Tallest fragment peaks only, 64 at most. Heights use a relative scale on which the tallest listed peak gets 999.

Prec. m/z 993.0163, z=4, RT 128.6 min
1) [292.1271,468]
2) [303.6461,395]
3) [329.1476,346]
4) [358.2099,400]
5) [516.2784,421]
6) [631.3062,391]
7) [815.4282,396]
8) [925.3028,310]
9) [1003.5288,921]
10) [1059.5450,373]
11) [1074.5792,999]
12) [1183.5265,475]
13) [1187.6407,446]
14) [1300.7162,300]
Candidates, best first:
* AVDNVNNIIAEALIGYDVRDQQAIDKAMIALDGTPNK - about even
Assignments:
329.1476	int. VDN
358.2099	y3
516.2784	y5
631.3062	y6
815.4282	y8
1059.5450	y10

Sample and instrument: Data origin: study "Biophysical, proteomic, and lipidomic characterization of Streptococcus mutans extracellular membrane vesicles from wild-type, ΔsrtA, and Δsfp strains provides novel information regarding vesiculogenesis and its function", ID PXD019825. The sample under study is from Streptococcus mutans serotype C. Sample conditions: material: cytoplasmic membrane; medium: Terleckyj defined medium; genotype: srtA deletion. Proteins were proteolysed with trypsin. Instrument of acquisition: Q Exactive HF.